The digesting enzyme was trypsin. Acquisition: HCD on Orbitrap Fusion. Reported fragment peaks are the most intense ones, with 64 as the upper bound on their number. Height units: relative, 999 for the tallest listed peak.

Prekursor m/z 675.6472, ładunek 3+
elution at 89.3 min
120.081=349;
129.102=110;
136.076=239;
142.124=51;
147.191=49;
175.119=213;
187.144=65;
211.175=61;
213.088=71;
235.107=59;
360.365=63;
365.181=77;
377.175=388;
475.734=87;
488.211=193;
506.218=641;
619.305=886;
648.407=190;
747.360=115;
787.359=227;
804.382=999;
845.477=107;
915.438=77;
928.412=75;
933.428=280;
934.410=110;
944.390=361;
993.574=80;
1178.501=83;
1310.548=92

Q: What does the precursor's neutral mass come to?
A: 2023.920 Da, the result of (m/z minus 1.00728) times 3.

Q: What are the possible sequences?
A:
  NPDFLKDDFEGQLESDR (confidence 99%)

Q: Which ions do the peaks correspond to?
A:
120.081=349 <imm(F)>;
129.102=110 <unknown>;
136.076=239 <unknown>;
142.124=51 <unknown>;
147.191=49 <unknown>;
175.119=213 <y1>;
187.144=65 <unknown>;
211.175=61 <unknown>;
213.088=71 <internal PD>;
235.107=59 <unknown>;
360.365=63 <unknown>;
365.181=77 <y6-H2O(2+)>;
377.175=388 <y3>;
475.734=87 <unknown>;
488.211=193 <y4-H2O>;
506.218=641 <y4>;
619.305=886 <y5>;
648.407=190 <unknown>;
747.360=115 <y6>;
787.359=227 <y7-NH3>;
804.382=999 <y7>;
845.477=107 <unknown>;
915.438=77 <unknown>;
928.412=75 <b8-NH3>;
933.428=280 <y8>;
934.410=110 <unknown>;
944.390=361 <unknown>;
993.574=80 <unknown>;
1178.501=83 <y10-NH3>;
1310.548=92 <y11>

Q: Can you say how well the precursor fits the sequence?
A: Calc. m/z 675.6447, error +3.7 ppm.

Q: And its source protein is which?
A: Reelin (RELN, P78509), residues 2165 to 2181.

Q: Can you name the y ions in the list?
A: y1, y3, y4, y5, y6, y7, y8 and y11.